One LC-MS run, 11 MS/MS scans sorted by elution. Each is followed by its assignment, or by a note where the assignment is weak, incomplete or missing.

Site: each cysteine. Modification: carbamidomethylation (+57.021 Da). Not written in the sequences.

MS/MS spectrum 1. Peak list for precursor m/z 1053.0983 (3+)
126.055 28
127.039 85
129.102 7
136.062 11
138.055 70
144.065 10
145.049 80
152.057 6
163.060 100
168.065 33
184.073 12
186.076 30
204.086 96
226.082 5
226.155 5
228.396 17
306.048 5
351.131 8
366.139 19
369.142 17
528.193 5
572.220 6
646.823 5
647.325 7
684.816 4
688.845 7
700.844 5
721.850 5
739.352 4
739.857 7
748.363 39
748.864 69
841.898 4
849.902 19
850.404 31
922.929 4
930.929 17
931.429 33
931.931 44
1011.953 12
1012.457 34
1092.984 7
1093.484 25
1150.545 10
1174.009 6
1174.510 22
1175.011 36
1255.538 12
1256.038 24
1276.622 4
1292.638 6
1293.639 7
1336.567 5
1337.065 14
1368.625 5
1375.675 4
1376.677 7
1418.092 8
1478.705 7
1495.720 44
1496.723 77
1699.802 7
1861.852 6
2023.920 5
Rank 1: unassigned

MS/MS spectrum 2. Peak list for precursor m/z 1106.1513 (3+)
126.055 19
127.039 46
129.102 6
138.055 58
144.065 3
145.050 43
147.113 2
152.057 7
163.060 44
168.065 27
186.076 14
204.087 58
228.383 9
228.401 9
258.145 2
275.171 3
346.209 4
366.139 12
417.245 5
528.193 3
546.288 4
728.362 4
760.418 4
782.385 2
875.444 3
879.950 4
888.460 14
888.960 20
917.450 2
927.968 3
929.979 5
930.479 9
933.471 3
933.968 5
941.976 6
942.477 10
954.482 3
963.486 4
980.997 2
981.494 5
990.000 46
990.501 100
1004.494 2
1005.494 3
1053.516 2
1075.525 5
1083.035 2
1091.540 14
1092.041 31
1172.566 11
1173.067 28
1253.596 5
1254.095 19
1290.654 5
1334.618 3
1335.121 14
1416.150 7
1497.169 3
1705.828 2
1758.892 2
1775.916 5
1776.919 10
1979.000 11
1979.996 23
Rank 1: SKGN(+1540.53)VSKAEDTIEAAQK (confidence 0.90)
Mods: an N-glycan of composition HexNAc2Hex7 on N4
Molecular formula: C131H222N24O74
Annotated peaks:
y1-H2O+	129.10
oxonium HexNAc fragment	138.06
oxonium HexNAc fragment	144.07
y1+	147.11
oxonium HexNAc-2H2O	168.07
oxonium HexNAc-H2O	186.08
oxonium HexNAc	204.09
y2-NH3+	258.15
y2+	275.17
y3+	346.21
oxonium HexHexNAc	366.14
y4+	417.25
oxonium Hex2HexNAc	528.19
y5+	546.29
y7+	760.42
y8+	875.44
Y0++	888.46
Y0++ isotope	888.96
Y1++	990.00
Y1++ isotope	990.50
y9+	1004.49
y9+ isotope	1005.49
y10+	1075.53
Y2++	1091.54
Y2++ isotope	1092.04
Y3++	1172.57
Y3++ isotope	1173.07
Y4++	1253.60
y12+	1290.65
Y5++	1334.62
Y0+	1775.92
Y0+ isotope	1776.92
Y1+	1979.00
Y1+ isotope	1980.00

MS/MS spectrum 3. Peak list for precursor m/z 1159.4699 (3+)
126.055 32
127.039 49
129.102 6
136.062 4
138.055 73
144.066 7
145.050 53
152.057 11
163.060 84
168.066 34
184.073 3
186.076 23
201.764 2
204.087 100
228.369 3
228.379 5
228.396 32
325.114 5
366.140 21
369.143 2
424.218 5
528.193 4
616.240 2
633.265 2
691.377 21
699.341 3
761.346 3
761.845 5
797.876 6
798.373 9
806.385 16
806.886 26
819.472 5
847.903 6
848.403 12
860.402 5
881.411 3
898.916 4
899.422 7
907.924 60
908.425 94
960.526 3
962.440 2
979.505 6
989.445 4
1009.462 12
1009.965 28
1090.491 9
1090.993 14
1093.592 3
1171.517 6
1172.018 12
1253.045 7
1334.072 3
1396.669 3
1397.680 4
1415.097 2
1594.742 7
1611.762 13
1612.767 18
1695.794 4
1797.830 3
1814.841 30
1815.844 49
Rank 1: TN(+1864.63)GSCICKPGIGGYK (confidence 0.90)
Mods: an N-glycan of composition HexNAc2Hex9 on N2
Molecular formula: C137H226N22O77S2
Annotated peaks:
y1-H2O+	129.10
oxonium HexNAc fragment	138.06
oxonium HexNAc fragment	144.07
oxonium HexNAc-2H2O	168.07
oxonium HexNAc-H2O	186.08
oxonium HexNAc	204.09
oxonium HexHexNAc	366.14
y4+	424.22
oxonium Hex2HexNAc	528.19
b6-NH3+	616.24
b6+	633.27
y7+	691.38
Y0++	806.39
Y0++ isotope	806.89
y8+	819.47
Y1++	907.92
Y1++ isotope	908.43
y9+	979.51
Y2++	1009.46
Y2++ isotope	1009.97
Y3++	1090.49
Y3++ isotope	1090.99
b11-NH3+	1171.52
y13+	1396.67
y13+ isotope	1397.68
Y0+	1611.76
Y0+ isotope	1612.77
Y1+	1814.84
Y1+ isotope	1815.84

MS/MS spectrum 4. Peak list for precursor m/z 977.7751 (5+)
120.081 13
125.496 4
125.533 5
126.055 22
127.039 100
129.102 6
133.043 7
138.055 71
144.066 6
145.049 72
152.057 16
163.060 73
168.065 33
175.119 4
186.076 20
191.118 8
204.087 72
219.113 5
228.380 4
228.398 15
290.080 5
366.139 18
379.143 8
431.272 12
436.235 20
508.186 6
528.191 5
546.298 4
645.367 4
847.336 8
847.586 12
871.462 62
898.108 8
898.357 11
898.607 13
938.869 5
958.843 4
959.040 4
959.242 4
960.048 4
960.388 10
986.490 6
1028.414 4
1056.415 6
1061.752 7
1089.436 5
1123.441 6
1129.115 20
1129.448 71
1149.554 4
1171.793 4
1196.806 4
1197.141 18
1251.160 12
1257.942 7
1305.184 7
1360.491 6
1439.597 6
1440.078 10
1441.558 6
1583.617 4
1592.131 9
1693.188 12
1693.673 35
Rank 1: FACEPCNCHN(+1702.58)HSTECEYDPEVDKQR (confidence 0.90)
Mods: an N-glycan of composition HexNAc2Hex8 on N10
Molecular formula: C192H294N42O98S4
Annotated peaks:
imm(F)	120.08
imm(C(cam))	133.04
oxonium HexNAc fragment	138.06
oxonium HexNAc fragment	144.07
oxonium HexNAc-2H2O	168.07
y1+	175.12
oxonium HexNAc-H2O	186.08
a2+	191.12
oxonium HexNAc	204.09
b2+	219.11
oxonium HexHexNAc	366.14
b3+	379.14
y3+	431.27
y7++	436.24
b4+	508.19
oxonium Hex2HexNAc	528.19
y4+	546.30
y5+	645.37
y7+	871.46
y8+	986.49
Y1+++	1129.12
Y1+++ isotope	1129.45
y9+	1149.55
Y2+++	1196.81
Y2+++ isotope	1197.14

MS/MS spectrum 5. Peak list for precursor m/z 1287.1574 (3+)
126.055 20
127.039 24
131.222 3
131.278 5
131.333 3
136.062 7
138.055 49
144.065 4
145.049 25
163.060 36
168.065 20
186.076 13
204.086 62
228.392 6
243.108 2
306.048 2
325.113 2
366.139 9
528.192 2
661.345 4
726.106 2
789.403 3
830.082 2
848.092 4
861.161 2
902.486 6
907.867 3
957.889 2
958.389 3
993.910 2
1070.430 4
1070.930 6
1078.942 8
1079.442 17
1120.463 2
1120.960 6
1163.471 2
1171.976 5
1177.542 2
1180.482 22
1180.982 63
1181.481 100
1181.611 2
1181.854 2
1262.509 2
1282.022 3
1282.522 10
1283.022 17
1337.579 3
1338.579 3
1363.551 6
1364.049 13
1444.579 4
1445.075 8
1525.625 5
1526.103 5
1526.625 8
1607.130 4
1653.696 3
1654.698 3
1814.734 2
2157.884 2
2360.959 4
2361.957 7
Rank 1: GN(+1702.58)ATCGAGMCCDLQTCRPK (confidence 0.90)
Mods: an N-glycan of composition HexNAc2Hex8 on N2
Molecular formula: C145H243N31O80S5
Annotated peaks:
oxonium HexNAc fragment	138.06
oxonium HexNAc fragment	144.07
oxonium HexNAc-2H2O	168.07
oxonium HexNAc-H2O	186.08
oxonium HexNAc	204.09
b3+	243.11
oxonium HexHexNAc	366.14
oxonium Hex2HexNAc	528.19
y5+	661.35
y6+	789.40
y7+	902.49
y16++	957.89
y16++ isotope	958.39
Y0++	1078.94
Y0++ isotope	1079.44
y9+	1177.54
Y1++	1180.48
Y2++	1282.02
y10+	1337.58
y10+ isotope	1338.58
y12+	1525.63
y12+ isotope	1526.63
y14+	1653.70
y14+ isotope	1654.70

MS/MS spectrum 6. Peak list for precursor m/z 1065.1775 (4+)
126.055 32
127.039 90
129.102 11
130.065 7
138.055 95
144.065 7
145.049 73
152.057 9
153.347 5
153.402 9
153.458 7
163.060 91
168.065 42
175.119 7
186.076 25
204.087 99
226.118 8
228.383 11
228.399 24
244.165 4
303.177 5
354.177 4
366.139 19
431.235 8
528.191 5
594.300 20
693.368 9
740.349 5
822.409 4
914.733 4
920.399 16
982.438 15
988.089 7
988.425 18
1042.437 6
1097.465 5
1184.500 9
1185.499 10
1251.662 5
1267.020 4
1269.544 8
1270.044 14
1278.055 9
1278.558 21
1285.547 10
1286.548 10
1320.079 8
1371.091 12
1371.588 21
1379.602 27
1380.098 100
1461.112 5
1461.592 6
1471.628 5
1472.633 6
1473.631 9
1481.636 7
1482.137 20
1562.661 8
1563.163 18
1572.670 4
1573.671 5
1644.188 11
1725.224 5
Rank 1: KVCTNHN(+1702.58)ETWTSDCEVYQQR (confidence 0.90)
Mods: an N-glycan of composition HexNAc2Hex8 on N7
Molecular formula: C169H265N35O88S2
Annotated peaks:
oxonium HexNAc fragment	138.06
oxonium HexNAc fragment	144.07
oxonium HexNAc-2H2O	168.07
y1+	175.12
oxonium HexNAc-H2O	186.08
oxonium HexNAc	204.09
y2+	303.18
oxonium HexHexNAc	366.14
y3+	431.24
oxonium Hex2HexNAc	528.19
y4+	594.30
y5+	693.37
b6+	740.35
y6+	822.41
y7+	982.44
y8+	1097.47
y9+	1184.50
y9+ isotope	1185.50
Y0++	1278.06
Y0++ isotope	1278.56
y10+	1285.55
y10+ isotope	1286.55
Y1++	1379.60
y11+	1471.63
y11+ isotope	1472.63
y11+ 2nd isotope	1473.63
y12+	1572.67
b13+	1573.67

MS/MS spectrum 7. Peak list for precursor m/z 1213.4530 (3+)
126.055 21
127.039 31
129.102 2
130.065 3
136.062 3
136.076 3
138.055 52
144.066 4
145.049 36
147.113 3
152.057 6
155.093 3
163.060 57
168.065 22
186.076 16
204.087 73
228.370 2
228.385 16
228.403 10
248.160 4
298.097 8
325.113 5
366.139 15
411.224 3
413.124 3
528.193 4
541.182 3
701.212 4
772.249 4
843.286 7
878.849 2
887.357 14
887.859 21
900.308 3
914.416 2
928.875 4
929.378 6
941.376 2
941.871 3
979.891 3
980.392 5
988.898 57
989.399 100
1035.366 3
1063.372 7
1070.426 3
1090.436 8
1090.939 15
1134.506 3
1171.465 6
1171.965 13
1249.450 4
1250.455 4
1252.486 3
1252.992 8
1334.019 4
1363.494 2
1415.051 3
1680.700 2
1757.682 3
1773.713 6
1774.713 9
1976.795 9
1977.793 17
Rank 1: HCDQCAAGYWN(+1864.63)YTK (confidence 0.90)
Mods: an N-glycan of composition HexNAc2Hex9 on N11
Molecular formula: C146H220N24O79S2
Annotated peaks:
y1-H2O+	129.10
imm(Y)	136.08
oxonium HexNAc fragment	138.06
oxonium HexNAc fragment	144.07
y1+	147.11
oxonium HexNAc-2H2O	168.07
oxonium HexNAc-H2O	186.08
oxonium HexNAc	204.09
y2+	248.16
b2+	298.10
oxonium HexHexNAc	366.14
y3+	411.22
b3+	413.12
oxonium Hex2HexNAc	528.19
b4+	541.18
b5+	701.21
b6+	772.25
b7+	843.29
Y0++	887.36
Y0++ isotope	887.86
b8+	900.31
Y1++	988.90
Y1++ isotope	989.40
b9+	1063.37
Y2++	1090.44
Y2++ isotope	1090.94
Y3++	1171.47
Y3++ isotope	1171.97
b10+	1249.45
b10+ isotope	1250.46
Y4++	1252.49
Y4++ isotope	1252.99
b11+	1363.49
Y0+	1773.71
Y0+ isotope	1774.71
Y1+	1976.80
Y1+ isotope	1977.79

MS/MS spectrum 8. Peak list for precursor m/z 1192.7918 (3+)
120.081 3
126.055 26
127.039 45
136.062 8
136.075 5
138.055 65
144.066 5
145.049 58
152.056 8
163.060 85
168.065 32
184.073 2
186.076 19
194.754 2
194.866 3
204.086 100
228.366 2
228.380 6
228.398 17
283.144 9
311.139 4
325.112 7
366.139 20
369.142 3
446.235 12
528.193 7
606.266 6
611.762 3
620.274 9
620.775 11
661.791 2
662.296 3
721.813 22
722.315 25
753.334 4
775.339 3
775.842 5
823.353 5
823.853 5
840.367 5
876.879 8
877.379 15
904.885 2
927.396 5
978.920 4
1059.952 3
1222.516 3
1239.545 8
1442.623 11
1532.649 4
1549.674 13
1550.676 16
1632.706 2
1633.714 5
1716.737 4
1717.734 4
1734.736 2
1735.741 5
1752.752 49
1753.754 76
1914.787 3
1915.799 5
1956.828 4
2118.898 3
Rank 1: YFPTN(+2026.69)SSFCPSSR (confidence 0.90)
Mods: an N-glycan of composition HexNAc2Hex10 on N5
Molecular formula: C144H222N20O82S
Annotated peaks:
imm(F)	120.08
imm(Y)	136.08
oxonium HexNAc fragment	138.06
oxonium HexNAc fragment	144.07
oxonium HexNAc-2H2O	168.07
oxonium HexNAc-H2O	186.08
oxonium HexNAc	204.09
a2+	283.14
b2+	311.14
oxonium HexHexNAc	366.14
y4+	446.24
oxonium Hex2HexNAc	528.19
y5+	606.27
y11-NH3++	611.76
y11++	620.27
y11++ isotope	620.78
y6+	753.33
Y0++	775.34
Y0++ isotope	775.84
y7+	840.37
Y1++	876.88
Y1++ isotope	877.38
y8+	927.40
y11-NH3+	1222.52
y11+	1239.55
Y0+	1549.67
Y0+ isotope	1550.68
Y1+	1752.75
Y1+ isotope	1753.75

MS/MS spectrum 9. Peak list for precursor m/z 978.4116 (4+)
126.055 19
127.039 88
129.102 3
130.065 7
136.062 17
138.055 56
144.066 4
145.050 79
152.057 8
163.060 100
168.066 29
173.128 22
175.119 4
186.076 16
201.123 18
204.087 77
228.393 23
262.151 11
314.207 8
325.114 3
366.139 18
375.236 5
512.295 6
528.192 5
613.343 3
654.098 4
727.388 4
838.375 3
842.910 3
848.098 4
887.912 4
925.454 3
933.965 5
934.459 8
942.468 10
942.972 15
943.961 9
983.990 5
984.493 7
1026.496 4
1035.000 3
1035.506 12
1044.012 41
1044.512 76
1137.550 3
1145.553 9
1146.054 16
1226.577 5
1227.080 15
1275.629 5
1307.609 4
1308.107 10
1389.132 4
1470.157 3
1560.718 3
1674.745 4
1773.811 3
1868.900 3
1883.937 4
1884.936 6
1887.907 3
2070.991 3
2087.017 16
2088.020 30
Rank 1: TVIVDNNTWNNTHISR + an N-glycan of composition HexNAc2Hex10 (+2026.687 Da) (site open) (confidence 0.90)
Annotated peaks:
oxonium HexNAc fragment	138.06
oxonium HexNAc fragment	144.07
oxonium HexNAc-2H2O	168.07
a2+	173.13
y1+	175.12
oxonium HexNAc-H2O	186.08
b2+	201.12
oxonium HexNAc	204.09
y2+	262.15
b3+	314.21
oxonium HexHexNAc	366.14
y3+	375.24
y4+	512.30
oxonium Hex2HexNAc	528.19
y5+	613.34
y6+	727.39
Y0++	942.47
Y0++ isotope	942.97
b9-NH3+	1026.50
Y1++	1044.01
Y1++ isotope	1044.51
Y2++	1145.55
Y2++ isotope	1146.05
Y3++	1226.58
Y4++	1307.61
Y4++ isotope	1308.11
Y0+	1883.94
Y0+ isotope	1884.94
Y1+	2087.02
Y1+ isotope	2088.02

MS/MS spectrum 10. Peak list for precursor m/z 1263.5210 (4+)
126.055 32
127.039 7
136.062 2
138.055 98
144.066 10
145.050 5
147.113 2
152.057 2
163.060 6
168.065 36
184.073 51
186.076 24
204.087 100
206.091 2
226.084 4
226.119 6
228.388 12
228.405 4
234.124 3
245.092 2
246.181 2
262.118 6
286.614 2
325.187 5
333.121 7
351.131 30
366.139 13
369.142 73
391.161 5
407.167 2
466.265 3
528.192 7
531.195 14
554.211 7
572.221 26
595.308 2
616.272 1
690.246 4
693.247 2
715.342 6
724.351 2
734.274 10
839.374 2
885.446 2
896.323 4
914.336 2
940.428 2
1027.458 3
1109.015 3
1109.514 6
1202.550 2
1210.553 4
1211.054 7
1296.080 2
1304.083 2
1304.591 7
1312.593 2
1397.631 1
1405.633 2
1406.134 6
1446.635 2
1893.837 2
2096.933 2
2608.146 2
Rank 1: NFEPQVGLNYTNSTDEEGYVK with an N-glycan of about 2645 Da, composition not settled, taking the precursor as the M+2 isotope peak (confidence 0.90)
Annotated peaks:
oxonium HexNAc fragment	138.06
oxonium HexNAc fragment	144.07
y1+	147.11
oxonium HexNAc-2H2O	168.07
oxonium HexNAc-H2O	186.08
oxonium HexNAc	204.09
internal PQ	226.12
a2+	234.12
b2-NH3+	245.09
y2+	246.18
b2+	262.12
internal PQV	325.19
oxonium HexHexNAc	366.14
b3+	391.16
y4+	466.27
oxonium Hex2HexNAc	528.19
y5+	595.31
b5+	616.27
b6+	715.34
y6+	724.35
y7+	839.37
b8+	885.45
y8+	940.43
y9+	1027.46
Y0++	1202.55
Y1++	1304.08

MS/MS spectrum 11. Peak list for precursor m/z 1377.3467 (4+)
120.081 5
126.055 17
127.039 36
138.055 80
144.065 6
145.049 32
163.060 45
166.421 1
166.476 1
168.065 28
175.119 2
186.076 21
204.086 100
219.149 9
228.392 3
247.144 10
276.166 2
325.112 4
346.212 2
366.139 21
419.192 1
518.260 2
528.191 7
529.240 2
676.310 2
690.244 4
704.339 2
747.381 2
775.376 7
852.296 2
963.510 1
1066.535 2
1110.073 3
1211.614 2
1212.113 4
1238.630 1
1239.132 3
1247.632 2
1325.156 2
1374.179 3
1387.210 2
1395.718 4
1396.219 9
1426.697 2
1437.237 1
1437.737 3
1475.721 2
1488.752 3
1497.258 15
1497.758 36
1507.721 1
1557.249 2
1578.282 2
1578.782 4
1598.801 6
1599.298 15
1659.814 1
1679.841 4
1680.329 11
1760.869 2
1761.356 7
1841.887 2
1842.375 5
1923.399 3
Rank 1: VFVGDWAPEILQNKTESALNVTR, glycosylated (about 2919 Da of glycan, composition uncertain) (confidence 0.90)
Annotated peaks:
imm(F)	120.08
oxonium HexNAc fragment	138.06
oxonium HexNAc fragment	144.07
oxonium HexNAc-2H2O	168.07
y1+	175.12
oxonium HexNAc-H2O	186.08
oxonium HexNAc	204.09
a2+	219.15
b2+	247.14
y2+	276.17
b3+	346.21
oxonium HexHexNAc	366.14
internal FVGD	419.19
b5+	518.26
oxonium Hex2HexNAc	528.19
b6+	704.34
a7+	747.38
b7+	775.38
Y1++	1395.72
Y1++ isotope	1396.22
Y2++	1497.26
Y2++ isotope	1497.76
Y3++	1578.28
Y3++ isotope	1578.78

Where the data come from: Species listed for the study: Spodoptera frugiperda and Trichoplusia ni. Recorded for this sample: strain: Sf9; material: whole cell lysate; medium: IPL-41 medium without additives; time: 4 days; extract: tryptic glycopeptides, IP-HILIC enriched; fraction: IP-HILIC fraction 39. Proteolytic enzyme: trypsin. The instrument used was Orbitrap Exploris 480.